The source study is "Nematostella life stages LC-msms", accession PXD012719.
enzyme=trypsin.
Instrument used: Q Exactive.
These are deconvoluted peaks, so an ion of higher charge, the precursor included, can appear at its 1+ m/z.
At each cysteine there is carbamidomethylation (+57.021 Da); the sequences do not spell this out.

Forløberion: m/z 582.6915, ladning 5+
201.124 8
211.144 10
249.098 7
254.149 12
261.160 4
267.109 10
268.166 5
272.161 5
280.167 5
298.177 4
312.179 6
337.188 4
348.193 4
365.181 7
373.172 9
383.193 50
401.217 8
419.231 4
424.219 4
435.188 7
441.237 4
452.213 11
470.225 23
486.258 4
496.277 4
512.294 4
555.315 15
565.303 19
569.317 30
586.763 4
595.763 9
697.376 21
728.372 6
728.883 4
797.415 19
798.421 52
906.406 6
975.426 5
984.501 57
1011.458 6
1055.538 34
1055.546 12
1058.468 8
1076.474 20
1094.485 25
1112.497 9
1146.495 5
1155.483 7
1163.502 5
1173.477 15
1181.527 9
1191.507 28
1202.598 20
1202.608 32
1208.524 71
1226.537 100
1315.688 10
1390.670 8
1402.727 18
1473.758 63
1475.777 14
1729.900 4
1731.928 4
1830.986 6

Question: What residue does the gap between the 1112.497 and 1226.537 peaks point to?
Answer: Observed 114.040, residue mass 114.043, matched to asparagine (N).

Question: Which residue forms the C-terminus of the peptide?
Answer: R (arginine).

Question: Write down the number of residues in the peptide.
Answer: Residues: 26.

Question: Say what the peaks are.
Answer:
- y2, 312.179
- y4, 512.294
- y5, 569.317
- y6, 697.376
- y7, 798.421
- y8, 984.501
- y9, 1055.538
- y10, 1202.608
- y11, 1315.688
- y12, 1402.727
- y13, 1473.758
- b2, 267.109
- b9, 1011.458
- b10, 1112.497
- b11, 1226.537
- y13-H2O^2, 728.372
- b2-H2O, 249.098
- b8-H2O, 906.406
- b10-H2O, 1094.485
- b11-H2O, 1208.524
- SI internal, 201.124
- PI internal, 211.144
- IAS-H2O internal, 254.149
- IF internal, 261.160
- IAS internal, 272.161
- SIF internal, 348.193
- ASIF internal, 419.231

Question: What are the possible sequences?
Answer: EHQKGNETSTNPIASIFAWTQGLSHR
Certainty: 99%

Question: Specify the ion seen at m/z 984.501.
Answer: You are looking at y8 at m/z 984.501, which corresponds to the last 8 residues (WTQGLSHR), charge 1+.

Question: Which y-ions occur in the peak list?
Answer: y2, y4, y5, y6, y7, y8, y9, y10, y11, y12 and y13.

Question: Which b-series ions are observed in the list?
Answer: b2, b9, b10 and b11.